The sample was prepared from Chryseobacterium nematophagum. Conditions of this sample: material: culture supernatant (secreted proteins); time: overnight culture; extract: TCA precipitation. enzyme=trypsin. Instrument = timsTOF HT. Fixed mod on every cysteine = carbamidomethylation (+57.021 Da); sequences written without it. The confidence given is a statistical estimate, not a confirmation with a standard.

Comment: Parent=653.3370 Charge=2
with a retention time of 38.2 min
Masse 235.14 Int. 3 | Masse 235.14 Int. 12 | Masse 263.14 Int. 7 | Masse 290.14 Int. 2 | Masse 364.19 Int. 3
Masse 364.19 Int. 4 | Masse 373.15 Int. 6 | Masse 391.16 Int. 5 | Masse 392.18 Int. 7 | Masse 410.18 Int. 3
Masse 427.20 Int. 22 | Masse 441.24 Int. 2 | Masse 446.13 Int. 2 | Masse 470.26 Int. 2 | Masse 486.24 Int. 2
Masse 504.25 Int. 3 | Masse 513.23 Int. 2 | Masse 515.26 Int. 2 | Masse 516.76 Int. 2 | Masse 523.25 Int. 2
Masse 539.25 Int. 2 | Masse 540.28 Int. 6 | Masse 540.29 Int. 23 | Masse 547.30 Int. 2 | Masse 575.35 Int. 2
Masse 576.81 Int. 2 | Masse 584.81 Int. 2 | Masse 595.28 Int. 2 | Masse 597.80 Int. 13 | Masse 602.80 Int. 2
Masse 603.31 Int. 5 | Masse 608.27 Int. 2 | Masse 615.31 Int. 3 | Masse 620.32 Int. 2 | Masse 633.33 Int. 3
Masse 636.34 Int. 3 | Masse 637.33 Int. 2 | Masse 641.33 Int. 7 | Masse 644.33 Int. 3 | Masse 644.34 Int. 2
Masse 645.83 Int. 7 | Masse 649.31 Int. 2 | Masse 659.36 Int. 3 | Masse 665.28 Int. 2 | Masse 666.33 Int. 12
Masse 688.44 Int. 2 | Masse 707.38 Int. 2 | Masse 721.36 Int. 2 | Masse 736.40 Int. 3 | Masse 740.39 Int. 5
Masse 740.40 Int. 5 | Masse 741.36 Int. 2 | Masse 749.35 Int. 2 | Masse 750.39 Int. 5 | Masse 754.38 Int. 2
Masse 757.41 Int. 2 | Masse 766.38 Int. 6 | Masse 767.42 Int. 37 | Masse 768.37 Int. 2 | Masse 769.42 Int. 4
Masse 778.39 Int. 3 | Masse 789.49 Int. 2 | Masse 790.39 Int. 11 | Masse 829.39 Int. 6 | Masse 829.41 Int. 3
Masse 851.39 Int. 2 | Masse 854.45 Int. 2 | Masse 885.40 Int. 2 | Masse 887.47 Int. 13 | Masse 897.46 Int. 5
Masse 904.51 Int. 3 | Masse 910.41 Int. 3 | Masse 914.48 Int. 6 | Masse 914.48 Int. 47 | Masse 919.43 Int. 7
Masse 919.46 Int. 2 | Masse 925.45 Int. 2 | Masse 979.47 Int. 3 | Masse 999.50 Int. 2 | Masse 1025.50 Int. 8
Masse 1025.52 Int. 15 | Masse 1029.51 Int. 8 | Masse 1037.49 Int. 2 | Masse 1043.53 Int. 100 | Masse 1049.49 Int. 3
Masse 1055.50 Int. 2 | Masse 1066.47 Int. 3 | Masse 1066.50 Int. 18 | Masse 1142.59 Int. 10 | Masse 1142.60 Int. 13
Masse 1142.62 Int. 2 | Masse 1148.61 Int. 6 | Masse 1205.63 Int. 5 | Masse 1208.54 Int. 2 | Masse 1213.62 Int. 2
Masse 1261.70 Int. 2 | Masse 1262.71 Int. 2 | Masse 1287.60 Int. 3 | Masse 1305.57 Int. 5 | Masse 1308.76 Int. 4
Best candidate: YVEFNLIHDR, probability 0.99
Mods: none | Molecular formula: C60H88N16O17 | Intensity explained: 53% | Stretches of unproven order: N5-L6, D9-R10
What each peak is:
mz,ion
290.14,y2
427.20,y3
540.29,y4
767.42,y6
914.48,y7
1043.53,y8
1142.59,y9
263.14,b2
392.18,b3
539.25,b4
766.38,b6
410.18,y3-17
523.25,y4-17
636.34,y5-17
750.39,y6-17
897.46,y7-17
1025.52,y8-18
749.35,b6-17
999.50,b8-17
235.14,a2
364.19,a3
644.33,precursor-18^2
373.15,internal EFN-18
391.16,internal EFN